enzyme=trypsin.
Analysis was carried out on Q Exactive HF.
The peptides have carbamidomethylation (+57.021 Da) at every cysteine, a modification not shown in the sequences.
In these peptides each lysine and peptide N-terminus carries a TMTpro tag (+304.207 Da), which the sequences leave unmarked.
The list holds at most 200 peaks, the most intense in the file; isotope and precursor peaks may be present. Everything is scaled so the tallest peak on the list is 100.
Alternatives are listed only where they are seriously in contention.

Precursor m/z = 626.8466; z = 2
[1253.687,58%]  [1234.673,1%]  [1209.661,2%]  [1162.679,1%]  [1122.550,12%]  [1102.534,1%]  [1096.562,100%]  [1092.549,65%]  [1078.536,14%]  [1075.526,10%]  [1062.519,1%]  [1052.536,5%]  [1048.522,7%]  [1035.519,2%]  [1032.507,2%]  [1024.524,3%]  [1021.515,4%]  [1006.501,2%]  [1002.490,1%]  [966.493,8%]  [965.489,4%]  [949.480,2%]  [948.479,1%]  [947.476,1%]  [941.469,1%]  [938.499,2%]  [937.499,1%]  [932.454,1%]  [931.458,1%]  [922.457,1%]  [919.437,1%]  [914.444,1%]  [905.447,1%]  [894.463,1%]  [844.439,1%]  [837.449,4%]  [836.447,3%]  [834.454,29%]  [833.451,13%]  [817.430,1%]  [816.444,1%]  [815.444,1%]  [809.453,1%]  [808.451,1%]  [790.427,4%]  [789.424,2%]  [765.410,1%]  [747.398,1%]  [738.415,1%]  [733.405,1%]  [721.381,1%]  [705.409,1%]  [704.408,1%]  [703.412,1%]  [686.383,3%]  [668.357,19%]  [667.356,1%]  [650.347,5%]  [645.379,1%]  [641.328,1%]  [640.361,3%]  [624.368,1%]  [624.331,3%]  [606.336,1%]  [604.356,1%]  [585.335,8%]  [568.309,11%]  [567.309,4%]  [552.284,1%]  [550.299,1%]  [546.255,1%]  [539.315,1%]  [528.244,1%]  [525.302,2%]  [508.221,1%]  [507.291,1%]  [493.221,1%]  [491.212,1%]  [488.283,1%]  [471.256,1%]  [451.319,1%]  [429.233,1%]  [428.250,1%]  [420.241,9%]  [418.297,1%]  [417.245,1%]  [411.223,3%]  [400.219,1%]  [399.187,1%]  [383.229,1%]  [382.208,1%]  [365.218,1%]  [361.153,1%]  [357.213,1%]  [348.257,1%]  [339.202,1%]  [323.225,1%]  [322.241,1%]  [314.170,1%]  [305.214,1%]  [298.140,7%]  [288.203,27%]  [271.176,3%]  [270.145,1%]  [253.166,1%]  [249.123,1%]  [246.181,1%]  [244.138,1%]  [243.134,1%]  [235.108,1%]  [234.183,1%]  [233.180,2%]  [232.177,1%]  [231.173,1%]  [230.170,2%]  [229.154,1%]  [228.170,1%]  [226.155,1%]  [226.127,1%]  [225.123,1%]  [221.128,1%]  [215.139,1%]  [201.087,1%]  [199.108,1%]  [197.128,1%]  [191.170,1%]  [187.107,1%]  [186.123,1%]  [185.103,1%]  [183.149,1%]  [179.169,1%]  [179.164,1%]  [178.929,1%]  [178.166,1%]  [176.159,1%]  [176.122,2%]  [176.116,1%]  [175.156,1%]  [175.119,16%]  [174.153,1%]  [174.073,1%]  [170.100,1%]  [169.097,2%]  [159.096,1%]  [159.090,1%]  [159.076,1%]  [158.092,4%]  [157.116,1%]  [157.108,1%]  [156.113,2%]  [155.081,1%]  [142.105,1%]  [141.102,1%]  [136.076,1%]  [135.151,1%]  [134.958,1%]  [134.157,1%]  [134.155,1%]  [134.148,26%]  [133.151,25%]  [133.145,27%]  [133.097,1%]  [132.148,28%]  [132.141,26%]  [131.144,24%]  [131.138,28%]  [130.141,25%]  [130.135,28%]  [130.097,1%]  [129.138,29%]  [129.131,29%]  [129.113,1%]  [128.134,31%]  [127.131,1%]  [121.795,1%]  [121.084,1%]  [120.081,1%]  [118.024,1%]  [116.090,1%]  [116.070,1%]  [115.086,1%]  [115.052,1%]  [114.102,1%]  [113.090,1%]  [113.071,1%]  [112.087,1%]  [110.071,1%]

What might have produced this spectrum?
DFTPAELR (99%)

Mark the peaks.
112.09 -> imm R-NH3, 113.09 -> imm R-NH3 13C, 120.08 -> imm F, 121.08 -> imm F 13C, 127.13 -> reporter ion, 128.13 -> reporter ion, 129.11 -> imm R, 129.13 -> reporter ion, 129.14 -> reporter ion, 130.14 -> reporter ion, 130.14 -> reporter ion, 131.14 -> reporter ion, 131.14 -> reporter ion, 132.14 -> reporter ion, 132.15 -> reporter ion, 133.15 -> reporter ion, 133.15 -> reporter ion, 134.15 -> reporter ion, 134.16 -> reporter ion, 134.16 -> reporter ion, 135.15 -> reporter ion, 157.11 -> y1-H2O, 158.09 -> y1-NH3, 159.10 -> y1-NH3 13C, 175.12 -> y1, 176.12 -> y1 13C, 270.15 -> internal TPA, 271.18 -> y2-NH3, 288.20 -> y2, 298.14 -> internal PAE, 305.21 -> cleaved tag, 314.17 -> internal AEL, 399.19 -> internal TPAE, 400.22 -> y3-NH3, 411.22 -> internal PAEL, 417.25 -> y3, 420.24 -> b1, 471.26 -> y4-NH3, 488.28 -> y4, 539.32 -> a2, 567.31 -> b2, 568.31 -> y5-NH3, 585.34 -> y5, 640.36 -> a3, 650.35 -> b3-H2O, 668.36 -> b3, 686.38 -> y6, 747.40 -> b4-H2O, 765.41 -> b4, 808.45 -> a5, 815.44 -> y7-H2O, 833.45 -> y7, 836.45 -> b5, 937.50 -> a6, 947.48 -> b6-H2O, 965.49 -> b6